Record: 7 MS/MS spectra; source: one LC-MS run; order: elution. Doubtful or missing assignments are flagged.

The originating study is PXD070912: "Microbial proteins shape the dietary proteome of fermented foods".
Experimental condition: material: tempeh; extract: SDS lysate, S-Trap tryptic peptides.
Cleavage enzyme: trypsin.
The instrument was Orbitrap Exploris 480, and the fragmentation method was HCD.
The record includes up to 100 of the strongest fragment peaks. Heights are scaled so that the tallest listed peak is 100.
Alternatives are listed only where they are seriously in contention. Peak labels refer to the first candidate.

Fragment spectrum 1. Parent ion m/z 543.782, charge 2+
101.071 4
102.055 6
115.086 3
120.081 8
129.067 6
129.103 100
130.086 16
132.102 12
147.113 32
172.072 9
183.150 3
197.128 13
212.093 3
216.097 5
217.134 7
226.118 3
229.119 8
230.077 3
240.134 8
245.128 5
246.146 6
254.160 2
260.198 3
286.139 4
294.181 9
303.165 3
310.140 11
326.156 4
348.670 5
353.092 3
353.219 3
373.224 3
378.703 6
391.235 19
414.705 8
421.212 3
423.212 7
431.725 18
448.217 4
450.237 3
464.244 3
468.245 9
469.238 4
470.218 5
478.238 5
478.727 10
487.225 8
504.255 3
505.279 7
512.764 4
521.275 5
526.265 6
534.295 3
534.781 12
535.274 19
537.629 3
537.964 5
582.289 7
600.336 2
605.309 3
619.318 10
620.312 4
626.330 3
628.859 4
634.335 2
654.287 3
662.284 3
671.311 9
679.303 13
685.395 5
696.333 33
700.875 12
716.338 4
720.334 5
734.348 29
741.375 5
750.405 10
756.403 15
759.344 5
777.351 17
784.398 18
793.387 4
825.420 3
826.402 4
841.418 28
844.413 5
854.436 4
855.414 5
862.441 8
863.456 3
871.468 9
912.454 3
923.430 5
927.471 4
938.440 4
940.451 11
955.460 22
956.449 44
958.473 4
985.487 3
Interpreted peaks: {"132.102": "y1", "216.097": "b2", "229.119": "y2-NH3", "246.146": "y2", "286.139": "y3-NH3", "303.165": "y3", "421.212": "b8(2+)", "469.238": "PSIGN internal", "478.238": "b9(2+)", "487.225": "b4", "534.781": "prec-H2O(2+)", "535.274": "prec-NH3(2+)", "600.336": "y6", "654.287": "b6-NH3", "671.311": "b6", "756.403": "a7", "784.398": "b7", "841.418": "b8", "854.436": "y8-NH3", "871.468": "y8", "927.471": "a9", "938.440": "b9-NH3", "955.460": "b9"}
Sequence: TNDRPSIGNL 99%
Modifications: none | Peptide ends: one end was not made by the enzyme

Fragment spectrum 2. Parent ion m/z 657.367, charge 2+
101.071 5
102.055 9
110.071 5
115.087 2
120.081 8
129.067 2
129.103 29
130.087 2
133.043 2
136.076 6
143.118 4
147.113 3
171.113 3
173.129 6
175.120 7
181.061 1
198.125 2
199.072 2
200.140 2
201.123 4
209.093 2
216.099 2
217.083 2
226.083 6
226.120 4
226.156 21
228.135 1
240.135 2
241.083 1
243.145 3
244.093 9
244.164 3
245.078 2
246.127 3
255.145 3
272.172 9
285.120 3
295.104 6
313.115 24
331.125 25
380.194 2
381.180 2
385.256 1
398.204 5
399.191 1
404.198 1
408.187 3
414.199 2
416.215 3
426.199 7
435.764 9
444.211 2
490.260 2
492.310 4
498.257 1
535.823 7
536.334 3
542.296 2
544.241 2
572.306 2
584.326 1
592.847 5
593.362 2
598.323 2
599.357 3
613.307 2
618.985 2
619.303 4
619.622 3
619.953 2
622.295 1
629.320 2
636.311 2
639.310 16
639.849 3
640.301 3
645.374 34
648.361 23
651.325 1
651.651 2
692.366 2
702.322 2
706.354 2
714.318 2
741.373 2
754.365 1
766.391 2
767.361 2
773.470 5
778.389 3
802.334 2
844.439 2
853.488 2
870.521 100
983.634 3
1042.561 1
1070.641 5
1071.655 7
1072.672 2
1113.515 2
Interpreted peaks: {"102.055": "a1", "136.076": "immonium Y", "173.129": "SL-CO internal", "175.120": "y1", "201.123": "SL internal", "216.099": "a2", "226.083": "b2-H2O", "226.156": "PK internal", "244.093": "b2", "255.145": "y2-NH3", "272.172": "y2", "313.115": "b3-H2O", "331.125": "b3", "385.256": "y3", "416.215": "a4", "426.199": "b4-H2O", "435.764": "y7(2+)", "444.211": "b4", "492.310": "y8(2+)", "535.823": "y9(2+)", "584.326": "y10-NH3(2+)", "592.847": "y10(2+)", "599.357": "PKPYL internal", "645.374": "y5", "648.361": "prec-H2O(2+)", "773.470": "y6", "853.488": "y7-NH3", "870.521": "y7", "1042.561": "b9", "1070.641": "y9"}
Sequence: ENSLPKPYLPR 99%
Modifications: none | Peptide ends: one end was not made by the enzyme

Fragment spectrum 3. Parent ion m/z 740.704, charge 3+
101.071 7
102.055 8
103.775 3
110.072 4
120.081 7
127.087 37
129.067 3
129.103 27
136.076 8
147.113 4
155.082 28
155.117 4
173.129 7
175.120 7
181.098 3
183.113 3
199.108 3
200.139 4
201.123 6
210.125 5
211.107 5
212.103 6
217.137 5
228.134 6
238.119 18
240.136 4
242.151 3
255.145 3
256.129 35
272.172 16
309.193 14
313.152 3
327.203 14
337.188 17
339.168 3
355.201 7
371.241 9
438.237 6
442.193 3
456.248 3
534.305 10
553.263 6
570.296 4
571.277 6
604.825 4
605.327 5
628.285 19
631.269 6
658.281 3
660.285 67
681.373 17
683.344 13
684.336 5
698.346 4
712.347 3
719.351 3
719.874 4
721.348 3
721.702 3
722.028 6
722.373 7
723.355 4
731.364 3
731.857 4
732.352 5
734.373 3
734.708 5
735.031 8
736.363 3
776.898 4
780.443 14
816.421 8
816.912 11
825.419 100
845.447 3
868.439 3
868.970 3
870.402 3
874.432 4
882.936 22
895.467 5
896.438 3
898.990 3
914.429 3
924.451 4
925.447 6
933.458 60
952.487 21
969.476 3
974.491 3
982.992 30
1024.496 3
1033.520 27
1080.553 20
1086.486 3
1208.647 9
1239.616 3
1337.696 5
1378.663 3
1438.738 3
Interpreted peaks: {"101.071": "immonium Q", "102.055": "immonium E", "120.081": "immonium F", "127.087": "a2", "136.076": "immonium Y", "155.082": "b2", "173.129": "TV-CO internal", "175.120": "y1", "181.098": "PT-H2O internal", "183.113": "TV-H2O internal", "199.108": "PT internal", "201.123": "TV internal", "212.103": "PN internal", "228.134": "a3", "238.119": "b3-H2O", "255.145": "y2-NH3", "256.129": "b3", "272.172": "y2", "313.152": "PNT internal", "327.203": "a4", "337.188": "b4-H2O", "355.201": "b4", "371.241": "y3", "438.237": "b5-H2O", "442.193": "PNTE internal", "456.248": "b5", "534.305": "y4", "553.263": "b6-H2O", "571.277": "b6", "604.825": "y10(2+)", "605.327": "y10(2+)+i", "681.373": "y5", "698.346": "PNTEKQ internal", "719.874": "y12(2+)", "721.702": "y19(3+)", "734.708": "prec-H2O(3+)", "735.031": "prec-NH3(3+)", "776.898": "y13(2+)", "780.443": "y6", "816.421": "y14-H2O(2+)", "816.912": "y14-NH3(2+)", "825.419": "y14(2+)", "874.432": "y15-NH3(2+)", "882.936": "y15(2+)", "895.467": "y7", "924.451": "y16-H2O(2+)", "925.447": "b17(2+)", "933.458": "y16(2+)", "952.487": "y8", "974.491": "y17-NH3(2+)", "982.992": "y17(2+)", "1033.520": "y18(2+)", "1080.553": "y9", "1208.647": "y10", "1337.696": "y11", "1438.738": "y12"}
Sequence: GPTVTDPNTEKQGDVFYVPR 75%

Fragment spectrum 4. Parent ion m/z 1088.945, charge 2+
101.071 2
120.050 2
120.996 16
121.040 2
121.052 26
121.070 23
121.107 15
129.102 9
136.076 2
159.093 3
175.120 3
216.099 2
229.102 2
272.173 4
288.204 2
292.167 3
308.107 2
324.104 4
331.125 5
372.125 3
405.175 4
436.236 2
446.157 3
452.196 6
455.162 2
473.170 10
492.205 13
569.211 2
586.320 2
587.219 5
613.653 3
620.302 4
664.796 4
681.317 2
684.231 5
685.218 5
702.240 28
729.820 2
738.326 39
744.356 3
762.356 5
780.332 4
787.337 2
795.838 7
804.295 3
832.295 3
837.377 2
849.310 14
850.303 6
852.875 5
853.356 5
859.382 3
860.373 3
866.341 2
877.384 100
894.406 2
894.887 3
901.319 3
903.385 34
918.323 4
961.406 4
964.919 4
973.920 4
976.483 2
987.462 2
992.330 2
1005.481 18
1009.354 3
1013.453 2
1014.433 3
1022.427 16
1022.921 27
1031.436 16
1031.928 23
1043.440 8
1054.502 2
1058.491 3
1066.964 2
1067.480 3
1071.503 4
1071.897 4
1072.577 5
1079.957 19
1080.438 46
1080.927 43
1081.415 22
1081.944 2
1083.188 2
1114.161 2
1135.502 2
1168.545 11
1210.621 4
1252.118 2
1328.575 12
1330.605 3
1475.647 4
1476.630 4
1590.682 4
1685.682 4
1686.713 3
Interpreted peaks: {"136.076": "immonium Y", "216.099": "TN internal", "229.102": "a2", "292.167": "YK internal", "308.107": "FC[Carbamidomethyl] internal", "324.104": "C[Carbamidomethyl]Y internal", "331.125": "DTN internal", "372.125": "b3", "405.175": "y3", "452.196": "C[Carbamidomethyl]YK internal", "455.162": "b4-H2O", "473.170": "b4", "492.205": "y4", "569.211": "b5-H2O", "587.219": "b5", "620.302": "y5", "664.796": "y10(2+)", "684.231": "b6-H2O", "685.218": "b6-NH3", "702.240": "b6", "729.820": "y11-NH3(2+)", "738.326": "y11(2+)", "780.332": "y6", "787.337": "y12-NH3(2+)", "795.838": "y12(2+)", "832.295": "b7-NH3", "849.310": "b7", "852.875": "y13(2+)", "859.382": "y7-H2O", "860.373": "y7-NH3", "877.384": "y7", "894.887": "y14-NH3(2+)", "903.385": "y14(2+)", "964.919": "b15(2+)", "987.462": "y8-H2O", "992.330": "b8-NH3", "1005.481": "y8", "1009.354": "b8", "1022.427": "b16(2+)", "1022.921": "b16(2+)+i", "1079.957": "prec-H2O(2+)", "1080.438": "prec-NH3(2+)", "1168.545": "y9", "1328.575": "y10", "1475.647": "y11", "1590.682": "y12", "1685.682": "b13", "1686.713": "y13-H2O"}
Sequence: C[Pyro-carbamidomethyl]LDTNDFC[Carbamidomethyl]YKPC[Carbamidomethyl]KSRDD 70%

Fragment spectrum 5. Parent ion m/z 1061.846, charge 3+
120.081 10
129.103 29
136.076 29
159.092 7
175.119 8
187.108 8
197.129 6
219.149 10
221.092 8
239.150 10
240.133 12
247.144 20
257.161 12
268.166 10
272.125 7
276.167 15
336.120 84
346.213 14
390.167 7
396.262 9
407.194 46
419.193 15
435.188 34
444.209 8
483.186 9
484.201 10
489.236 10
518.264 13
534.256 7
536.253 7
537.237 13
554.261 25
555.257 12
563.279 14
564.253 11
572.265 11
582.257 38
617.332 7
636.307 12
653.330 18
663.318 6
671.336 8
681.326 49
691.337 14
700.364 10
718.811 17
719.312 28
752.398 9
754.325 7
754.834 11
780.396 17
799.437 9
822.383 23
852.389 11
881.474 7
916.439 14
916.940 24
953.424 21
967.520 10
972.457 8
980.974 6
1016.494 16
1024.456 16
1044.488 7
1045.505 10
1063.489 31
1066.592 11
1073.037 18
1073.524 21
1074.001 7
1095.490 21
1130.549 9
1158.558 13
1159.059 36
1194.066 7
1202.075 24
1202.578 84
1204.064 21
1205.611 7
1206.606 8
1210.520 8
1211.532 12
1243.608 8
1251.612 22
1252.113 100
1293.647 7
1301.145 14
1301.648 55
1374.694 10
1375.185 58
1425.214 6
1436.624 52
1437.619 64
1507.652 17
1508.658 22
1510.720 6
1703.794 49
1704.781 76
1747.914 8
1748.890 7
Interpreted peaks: {"120.081": "immonium F", "136.076": "immonium Y", "175.119": "y1", "187.108": "VS internal", "197.129": "PV internal", "219.149": "VF-CO internal", "221.092": "b2", "247.144": "VF internal", "268.166": "PVA internal", "272.125": "GDV internal", "276.167": "y2", "336.120": "b3", "346.213": "VFV internal", "396.262": "KPVA internal", "407.194": "a4", "419.193": "GDVF internal", "435.188": "b4", "554.261": "a5", "563.279": "y5", "564.253": "b5-H2O", "582.257": "b5", "653.330": "a6", "663.318": "b6-H2O", "681.326": "b6", "691.337": "y6", "718.811": "y13(2+)", "719.312": "y13(2+)+i", "752.398": "a7", "754.325": "y14(2+)", "780.396": "b7", "822.383": "y7", "852.389": "y16(2+)", "916.439": "y17(2+)", "916.940": "y17(2+)+i", "953.424": "y8", "972.457": "y18-NH3(2+)", "980.974": "y18(2+)", "1016.494": "y19(2+)", "1024.456": "y9", "1073.037": "y20(2+)", "1095.490": "y10", "1130.549": "y21(2+)", "1159.059": "y22(2+)", "1194.066": "y23-NH3(2+)", "1202.578": "y23(2+)", "1210.520": "y11", "1211.532": "y11+i", "1252.113": "y24(2+)", "1301.648": "y25(2+)", "1375.185": "y26(2+)", "1436.624": "y13", "1437.619": "y13+i", "1507.652": "y14", "1508.658": "y14+i", "1510.720": "y29(2+)", "1703.794": "y16", "1747.914": "b17"}
Sequence: YGDVFVVSGDLAQ[Deamidated]KPVAPEDAAMMQSAETR 60% / YGDVFVVSGDLAQKPVAPEDAAMMQSAETR with an M+1 precursor 35%
Deamidation and a 13C precursor both add about 1 Da.

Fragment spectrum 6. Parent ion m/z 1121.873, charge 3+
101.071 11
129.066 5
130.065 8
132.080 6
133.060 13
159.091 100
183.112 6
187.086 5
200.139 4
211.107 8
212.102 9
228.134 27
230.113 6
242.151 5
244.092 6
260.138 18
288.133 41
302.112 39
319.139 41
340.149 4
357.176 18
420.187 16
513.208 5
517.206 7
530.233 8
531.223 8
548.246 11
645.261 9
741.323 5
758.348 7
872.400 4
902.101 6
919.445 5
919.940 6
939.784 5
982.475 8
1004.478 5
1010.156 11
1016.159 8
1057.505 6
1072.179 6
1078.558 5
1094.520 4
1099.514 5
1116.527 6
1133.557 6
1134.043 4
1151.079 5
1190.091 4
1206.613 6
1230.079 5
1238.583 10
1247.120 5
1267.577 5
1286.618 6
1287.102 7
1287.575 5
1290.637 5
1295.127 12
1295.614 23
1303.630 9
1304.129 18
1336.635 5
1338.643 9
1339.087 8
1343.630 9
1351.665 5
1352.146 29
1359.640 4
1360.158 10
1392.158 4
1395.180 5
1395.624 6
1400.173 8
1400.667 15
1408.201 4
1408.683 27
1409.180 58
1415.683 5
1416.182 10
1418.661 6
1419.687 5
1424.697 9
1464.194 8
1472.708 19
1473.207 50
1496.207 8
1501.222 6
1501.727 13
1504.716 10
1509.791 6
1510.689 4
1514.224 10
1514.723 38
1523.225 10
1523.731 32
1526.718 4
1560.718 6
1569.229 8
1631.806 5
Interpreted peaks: {"101.071": "immonium Q", "133.060": "y1", "159.091": "immonium W", "200.139": "a2", "211.107": "b2-NH3", "212.102": "QT-H2O internal", "228.134": "b2", "230.113": "QT internal", "242.151": "QL internal", "244.092": "NE internal", "260.138": "TW-CO internal", "288.133": "TW internal", "302.112": "y2-NH3", "319.139": "y2", "340.149": "b3-NH3", "357.176": "b3", "420.187": "y3", "517.206": "b4", "530.233": "y4-H2O", "531.223": "y4-NH3", "548.246": "y4", "645.261": "b5", "741.323": "b6-NH3", "758.348": "b6", "872.400": "b7", "919.445": "y16(2+)", "919.940": "y16(2+)+i", "1057.505": "b18-NH3(2+)", "1099.514": "b9", "1230.079": "b21-NH3(2+)", "1238.583": "b21(2+)", "1267.577": "b11-NH3", "1287.102": "b23-NH3(2+)", "1295.127": "y23-NH3(2+)", "1295.614": "b23(2+)", "1303.630": "y23(2+)", "1304.129": "y23(2+)+i", "1343.630": "b24-NH3(2+)", "1351.665": "y24-NH3(2+)", "1352.146": "b24(2+)", "1360.158": "y24(2+)", "1400.173": "b25-NH3(2+)", "1400.667": "b25-NH3(2+)+i", "1408.683": "b25(2+)", "1409.180": "b25(2+)+i", "1415.683": "y25-NH3(2+)", "1416.182": "y25-NH3(2+)+i", "1464.194": "b26-NH3(2+)", "1472.708": "b26(2+)", "1473.207": "b26(2+)+i", "1514.224": "b27-H2O(2+)", "1514.723": "b27-NH3(2+)", "1523.225": "b27(2+)", "1523.731": "b27(2+)+i", "1526.718": "b13"}
Sequence: LNEC[Carbamidomethyl]QLNNLNALEPDHRVESEGGLIQTWN 99%
Modifications: carbamidomethylation on C4 | Peptide ends: one end was not made by the enzyme

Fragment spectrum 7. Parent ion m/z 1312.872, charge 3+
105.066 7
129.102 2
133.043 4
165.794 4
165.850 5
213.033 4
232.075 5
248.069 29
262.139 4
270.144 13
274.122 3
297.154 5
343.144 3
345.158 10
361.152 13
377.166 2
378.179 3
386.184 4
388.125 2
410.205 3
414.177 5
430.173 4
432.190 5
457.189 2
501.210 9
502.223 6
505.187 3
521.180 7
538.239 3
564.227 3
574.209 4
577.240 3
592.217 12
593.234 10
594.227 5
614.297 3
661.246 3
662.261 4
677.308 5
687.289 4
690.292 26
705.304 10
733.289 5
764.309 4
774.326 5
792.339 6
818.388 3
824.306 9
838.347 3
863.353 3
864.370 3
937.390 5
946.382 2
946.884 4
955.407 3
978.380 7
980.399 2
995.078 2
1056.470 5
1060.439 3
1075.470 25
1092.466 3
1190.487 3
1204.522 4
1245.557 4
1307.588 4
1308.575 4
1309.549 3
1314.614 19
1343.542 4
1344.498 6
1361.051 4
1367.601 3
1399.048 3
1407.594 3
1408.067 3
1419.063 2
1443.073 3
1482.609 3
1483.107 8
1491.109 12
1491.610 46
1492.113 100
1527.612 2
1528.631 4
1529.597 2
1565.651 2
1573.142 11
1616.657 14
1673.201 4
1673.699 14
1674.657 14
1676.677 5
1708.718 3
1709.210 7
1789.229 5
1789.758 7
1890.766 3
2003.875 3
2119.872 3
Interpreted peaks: {"129.102": "y1-H2O", "133.043": "immonium C(cam)", "232.075": "C[Carbamidomethyl]A internal", "248.069": "b2", "262.139": "y2", "274.122": "C[Carbamidomethyl]I internal", "343.144": "b3-H2O", "345.158": "IC[Carbamidomethyl]A internal", "361.152": "b3", "377.166": "y3", "386.184": "PC[Carbamidomethyl]K internal", "432.190": "C[Carbamidomethyl]ALS internal", "505.187": "C[Carbamidomethyl]IC[Carbamidomethyl]A internal", "521.180": "b4", "538.239": "y9(2+)", "564.227": "a5", "574.209": "b5-H2O", "592.217": "b5", "593.234": "y5", "677.308": "a6", "687.289": "b6-H2O", "690.292": "y6", "705.304": "b6", "764.309": "y12(2+)", "774.326": "b7-H2O", "792.339": "b7", "818.388": "y7", "937.390": "b8-H2O", "955.407": "b8", "1075.470": "y9", "1204.522": "y10", "1367.601": "y11", "1399.048": "y22-NH3(2+)", "1443.073": "y23(2+)", "1482.609": "y24-H2O(2+)", "1483.107": "y24-NH3(2+)", "1491.610": "y24(2+)", "1492.113": "y24(2+)+i", "1527.612": "y12", "1573.142": "y25(2+)", "1616.657": "y26(2+)", "1673.201": "y27(2+)", "1673.699": "y27(2+)+i", "1674.657": "y13", "1708.718": "y28(2+)", "1709.210": "y28(2+)+i", "1890.766": "y15", "2003.875": "y16"}
Sequence: SC[Carbamidomethyl]IC[Carbamidomethyl]ALSYPAQ[Deamidated]C[Carbamidomethyl]FC[Carbamidomethyl]VDITDFC[Carbamidomethyl]YEPC[Carbamidomethyl]KPSEDDK 50%